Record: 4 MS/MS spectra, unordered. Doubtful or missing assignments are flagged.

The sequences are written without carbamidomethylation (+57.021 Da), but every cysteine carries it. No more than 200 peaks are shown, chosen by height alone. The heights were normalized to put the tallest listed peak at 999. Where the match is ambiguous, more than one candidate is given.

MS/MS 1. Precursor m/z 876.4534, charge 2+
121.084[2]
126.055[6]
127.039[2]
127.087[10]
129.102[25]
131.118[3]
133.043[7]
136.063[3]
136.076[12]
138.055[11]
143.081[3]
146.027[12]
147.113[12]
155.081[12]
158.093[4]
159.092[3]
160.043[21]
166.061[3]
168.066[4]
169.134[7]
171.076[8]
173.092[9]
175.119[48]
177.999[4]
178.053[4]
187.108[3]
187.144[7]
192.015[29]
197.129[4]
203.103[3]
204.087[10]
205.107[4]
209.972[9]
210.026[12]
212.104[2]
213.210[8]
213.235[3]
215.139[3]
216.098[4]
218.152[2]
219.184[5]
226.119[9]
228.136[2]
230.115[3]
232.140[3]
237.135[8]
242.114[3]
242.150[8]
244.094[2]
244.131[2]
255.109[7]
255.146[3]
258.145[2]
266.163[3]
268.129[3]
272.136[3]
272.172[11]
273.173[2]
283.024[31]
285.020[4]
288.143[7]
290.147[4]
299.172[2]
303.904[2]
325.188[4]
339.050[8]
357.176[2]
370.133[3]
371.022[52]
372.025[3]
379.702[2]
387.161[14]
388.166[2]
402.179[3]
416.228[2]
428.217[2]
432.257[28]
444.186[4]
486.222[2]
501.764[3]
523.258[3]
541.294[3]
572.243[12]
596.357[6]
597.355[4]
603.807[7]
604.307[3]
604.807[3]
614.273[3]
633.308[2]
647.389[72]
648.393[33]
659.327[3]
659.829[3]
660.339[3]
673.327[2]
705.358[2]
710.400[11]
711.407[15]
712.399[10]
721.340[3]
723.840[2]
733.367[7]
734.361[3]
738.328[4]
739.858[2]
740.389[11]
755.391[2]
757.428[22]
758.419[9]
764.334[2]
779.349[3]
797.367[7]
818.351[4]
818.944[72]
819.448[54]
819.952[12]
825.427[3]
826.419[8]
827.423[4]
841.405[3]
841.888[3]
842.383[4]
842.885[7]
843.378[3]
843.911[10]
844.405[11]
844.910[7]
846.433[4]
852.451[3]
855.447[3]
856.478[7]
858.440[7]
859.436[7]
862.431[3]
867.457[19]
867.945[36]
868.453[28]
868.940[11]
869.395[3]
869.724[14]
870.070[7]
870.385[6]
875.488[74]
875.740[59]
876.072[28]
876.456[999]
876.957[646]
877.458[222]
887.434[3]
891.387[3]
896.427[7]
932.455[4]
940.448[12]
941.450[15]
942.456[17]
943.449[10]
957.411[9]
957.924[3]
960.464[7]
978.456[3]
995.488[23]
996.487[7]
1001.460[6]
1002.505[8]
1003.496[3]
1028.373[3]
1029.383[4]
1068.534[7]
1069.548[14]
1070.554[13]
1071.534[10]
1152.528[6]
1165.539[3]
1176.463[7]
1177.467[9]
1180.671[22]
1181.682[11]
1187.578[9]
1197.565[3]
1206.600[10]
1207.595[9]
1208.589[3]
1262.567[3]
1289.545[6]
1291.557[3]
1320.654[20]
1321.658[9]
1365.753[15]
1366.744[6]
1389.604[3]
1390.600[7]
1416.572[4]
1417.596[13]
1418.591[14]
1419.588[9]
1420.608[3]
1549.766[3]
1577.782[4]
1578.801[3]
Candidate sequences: {"DRDGQPQVVPVEGSLR": "99%"}
Intensity explained: 65%
Annotated peaks: 175.119 y1, 432.257 y4, 757.428 y7, 856.478 y8, 1180.671 y11, 1365.753 y13, 818.944 y15 2+, 272.136 b2, 387.161 b3, 444.186 b4, 572.243 b5, 797.367 b7, 896.427 b8, 995.488 b9, 1320.654 b12, 1577.782 b15, 158.093 y1-NH3, 740.389 y7-NH3, 255.109 b2-NH3, 370.133 b3-NH3, 779.349 b7-H2O, 978.456 b9-NH3, 867.457 parent-H2O 2+, 867.945 parent-NH3 2+, 876.456 parent 2+, 258.145 internal GSL, 325.188 internal PQV, 388.166 b3 isotope, 819.448 y15 2+ isotope, 819.952 y15 2+ 2nd isotope, 868.453 parent-NH3 2+ isotope, 876.957 parent 2+ isotope, 877.458 parent 2+ 2nd isotope, 996.487 b9 isotope, 1181.682 y11 isotope, 1321.658 b12 isotope, 1366.744 y13 isotope

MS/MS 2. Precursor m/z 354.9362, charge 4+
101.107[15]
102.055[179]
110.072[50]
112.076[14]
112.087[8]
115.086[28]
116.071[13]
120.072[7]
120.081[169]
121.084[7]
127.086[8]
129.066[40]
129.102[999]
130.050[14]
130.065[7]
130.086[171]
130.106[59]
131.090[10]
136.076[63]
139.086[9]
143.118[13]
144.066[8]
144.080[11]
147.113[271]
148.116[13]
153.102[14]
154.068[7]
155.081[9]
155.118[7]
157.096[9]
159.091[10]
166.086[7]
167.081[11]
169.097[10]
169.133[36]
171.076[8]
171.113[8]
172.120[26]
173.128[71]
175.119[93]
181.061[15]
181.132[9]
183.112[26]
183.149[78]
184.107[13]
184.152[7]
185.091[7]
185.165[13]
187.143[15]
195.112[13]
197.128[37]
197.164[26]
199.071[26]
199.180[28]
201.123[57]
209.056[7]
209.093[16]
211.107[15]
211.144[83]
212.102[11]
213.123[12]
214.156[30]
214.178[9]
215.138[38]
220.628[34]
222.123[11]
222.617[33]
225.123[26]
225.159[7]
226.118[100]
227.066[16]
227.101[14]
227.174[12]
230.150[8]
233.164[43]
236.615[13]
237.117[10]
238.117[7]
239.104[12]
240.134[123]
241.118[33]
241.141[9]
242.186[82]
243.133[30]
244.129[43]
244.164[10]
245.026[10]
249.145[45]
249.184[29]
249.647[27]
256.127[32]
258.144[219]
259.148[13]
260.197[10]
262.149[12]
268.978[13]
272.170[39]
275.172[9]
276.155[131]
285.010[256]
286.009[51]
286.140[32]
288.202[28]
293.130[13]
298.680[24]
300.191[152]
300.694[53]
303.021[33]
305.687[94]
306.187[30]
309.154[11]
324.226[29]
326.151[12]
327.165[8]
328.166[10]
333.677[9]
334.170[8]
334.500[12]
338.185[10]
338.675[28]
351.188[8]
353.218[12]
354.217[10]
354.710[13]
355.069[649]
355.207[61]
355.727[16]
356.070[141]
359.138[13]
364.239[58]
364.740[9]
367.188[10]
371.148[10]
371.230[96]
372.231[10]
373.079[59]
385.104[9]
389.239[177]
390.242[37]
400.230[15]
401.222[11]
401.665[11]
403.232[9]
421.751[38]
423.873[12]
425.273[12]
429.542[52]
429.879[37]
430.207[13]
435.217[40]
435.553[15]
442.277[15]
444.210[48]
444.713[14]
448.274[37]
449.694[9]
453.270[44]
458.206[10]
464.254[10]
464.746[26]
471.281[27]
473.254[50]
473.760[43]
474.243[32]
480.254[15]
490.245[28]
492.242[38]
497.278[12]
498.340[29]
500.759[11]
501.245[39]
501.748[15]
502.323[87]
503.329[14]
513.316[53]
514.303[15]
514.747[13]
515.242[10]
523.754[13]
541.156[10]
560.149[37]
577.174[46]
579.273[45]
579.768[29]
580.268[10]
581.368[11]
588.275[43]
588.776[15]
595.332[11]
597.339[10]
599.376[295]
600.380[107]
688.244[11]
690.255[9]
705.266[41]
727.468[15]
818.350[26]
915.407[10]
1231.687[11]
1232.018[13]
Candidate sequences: {"EDDVGTGAGLLEIK": "60%", "anything else": "40%"}
Annotated peaks: 147.113 y1, 260.197 y2, 389.239 y3, 502.323 y4, 915.407 b10, 129.102 y1-H2O, 130.086 y1-NH3, 242.186 y2-H2O, 371.230 y3-H2O, 227.066 b2-H2O, 102.055 a1, 101.107 imm(K), 131.090 y1-NH3 isotope, 148.116 y1 isotope, 372.231 y3-H2O isotope, 390.242 y3 isotope, 503.329 y4 isotope

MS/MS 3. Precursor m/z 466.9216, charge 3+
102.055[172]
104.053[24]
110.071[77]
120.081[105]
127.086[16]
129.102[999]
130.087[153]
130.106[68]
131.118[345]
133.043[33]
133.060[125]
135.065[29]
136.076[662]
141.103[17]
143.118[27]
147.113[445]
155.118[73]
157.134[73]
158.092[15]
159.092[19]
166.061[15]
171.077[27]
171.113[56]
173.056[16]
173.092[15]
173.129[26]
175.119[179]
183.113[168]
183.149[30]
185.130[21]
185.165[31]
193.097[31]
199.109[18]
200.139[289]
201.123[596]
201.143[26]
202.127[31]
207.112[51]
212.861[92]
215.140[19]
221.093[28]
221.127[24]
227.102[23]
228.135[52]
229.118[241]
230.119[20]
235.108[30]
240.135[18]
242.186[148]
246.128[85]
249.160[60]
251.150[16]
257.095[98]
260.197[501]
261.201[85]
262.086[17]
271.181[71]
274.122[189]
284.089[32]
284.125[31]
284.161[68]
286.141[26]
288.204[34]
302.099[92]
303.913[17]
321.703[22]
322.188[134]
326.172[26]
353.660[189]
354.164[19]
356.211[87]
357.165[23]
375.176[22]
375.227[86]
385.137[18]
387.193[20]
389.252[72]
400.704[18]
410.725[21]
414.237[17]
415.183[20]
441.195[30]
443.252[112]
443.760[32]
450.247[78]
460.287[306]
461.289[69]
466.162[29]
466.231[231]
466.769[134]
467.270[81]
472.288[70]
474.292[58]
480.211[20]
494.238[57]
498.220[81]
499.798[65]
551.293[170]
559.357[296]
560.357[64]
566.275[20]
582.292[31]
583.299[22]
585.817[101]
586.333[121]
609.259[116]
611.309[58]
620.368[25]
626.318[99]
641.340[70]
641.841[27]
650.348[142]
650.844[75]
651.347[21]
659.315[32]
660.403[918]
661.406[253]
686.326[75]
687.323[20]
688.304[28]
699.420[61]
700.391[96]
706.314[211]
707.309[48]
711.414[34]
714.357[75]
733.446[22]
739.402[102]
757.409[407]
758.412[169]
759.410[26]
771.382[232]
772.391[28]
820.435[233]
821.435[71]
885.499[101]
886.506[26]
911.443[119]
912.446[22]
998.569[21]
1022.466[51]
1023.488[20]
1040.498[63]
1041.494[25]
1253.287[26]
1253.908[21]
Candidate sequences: {"VEGDLKGPEVDIK": "50%", "VEGDLKGPEVDLK": "50%"}
The I/L forms fit the peaks equally well.
Annotated peaks (best match): 147.113 y1, 260.197 y2, 375.227 y3, 474.292 y4, 700.391 y6, 757.409 y7, 885.499 y8, 443.252 y8 2+, 998.569 y9, 499.798 y9 2+, 585.817 y11 2+, 650.348 y12 2+, 229.118 b2, 286.141 b3, 129.102 y1-H2O, 130.087 y1-NH3, 242.186 y2-H2O, 739.402 y7-H2O, 641.340 y12-H2O 2+, 201.123 a2, 284.089 internal EGD-H2O, 284.125 internal GPE, 302.099 internal EGD, 326.172 internal PEV, 414.237 internal GDLK, 415.183 internal EGDL, 441.195 internal PEVD, 102.055 imm(E), 130.106 y1-H2O isotope, 202.127 a2 isotope, 261.201 y2 isotope, 641.841 y12-H2O 2+ isotope, 650.844 y12 2+ isotope, 651.347 y12 2+ 2nd isotope, 758.412 y7 isotope, 886.506 y8 isotope
Likely also present: LCTVATLR (2+), giving 175.119 y1, 274.122 b2, 288.204 y2, 389.252 y3, 460.287 y4, 559.357 y5, 660.403 y6, 759.410 b7, 820.435 y7

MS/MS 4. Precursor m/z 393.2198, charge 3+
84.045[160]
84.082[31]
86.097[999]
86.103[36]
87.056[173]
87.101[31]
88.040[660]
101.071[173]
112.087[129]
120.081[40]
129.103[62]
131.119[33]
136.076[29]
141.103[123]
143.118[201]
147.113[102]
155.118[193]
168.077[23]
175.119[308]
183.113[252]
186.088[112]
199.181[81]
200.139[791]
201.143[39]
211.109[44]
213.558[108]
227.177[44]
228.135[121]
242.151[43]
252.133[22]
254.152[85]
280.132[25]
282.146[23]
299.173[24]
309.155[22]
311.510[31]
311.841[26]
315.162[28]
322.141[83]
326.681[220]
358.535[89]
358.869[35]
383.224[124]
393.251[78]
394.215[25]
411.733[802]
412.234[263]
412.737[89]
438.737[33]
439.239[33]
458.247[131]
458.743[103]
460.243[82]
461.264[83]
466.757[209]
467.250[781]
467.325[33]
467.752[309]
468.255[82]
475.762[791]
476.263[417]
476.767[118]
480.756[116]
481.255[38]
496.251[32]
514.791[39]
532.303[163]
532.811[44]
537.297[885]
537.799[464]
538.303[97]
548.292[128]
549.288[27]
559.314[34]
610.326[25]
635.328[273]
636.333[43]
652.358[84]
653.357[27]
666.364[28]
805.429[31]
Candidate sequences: {"NLQGISSFRR": "99%"}
Intensity explained: 64%
Annotated peaks: 175.119 y1, 652.358 y5, 326.681 y5 2+, 383.224 y6 2+, 411.733 y7 2+, 475.762 y8 2+, 532.303 y9 2+, 228.135 b2, 461.264 y3-NH3, 548.292 y4-NH3, 635.328 y5-NH3, 805.429 y7-NH3, 466.757 y8-H2O 2+, 467.250 y8-NH3 2+, 211.109 b2-NH3, 87.056 a1, 200.139 a2, 186.088 internal QG, 242.151 internal LQ, 299.173 internal LQG, 322.141 internal SSF, 84.045 imm(Q-NH3), 86.097 imm(L/I), 101.071 imm(Q), 112.087 imm(R-NH3), 120.081 imm(F), 87.101 imm(L/I) isotope, 201.143 a2 isotope, 412.234 y7 2+ isotope, 412.737 y7 2+ 2nd isotope, 467.752 y8-NH3 2+ isotope, 468.255 y8-NH3 2+ 2nd isotope, 476.263 y8 2+ isotope, 476.767 y8 2+ 2nd isotope, 636.333 y5-NH3 isotope, 653.357 y5 isotope

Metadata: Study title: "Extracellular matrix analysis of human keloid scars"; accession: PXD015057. This one is from Homo sapiens. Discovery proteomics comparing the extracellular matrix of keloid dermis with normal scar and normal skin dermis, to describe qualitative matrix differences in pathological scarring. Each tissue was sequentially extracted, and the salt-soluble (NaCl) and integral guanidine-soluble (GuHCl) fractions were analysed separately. The peptides come from proteins digested with trypsin. Instrument of acquisition: Q Exactive.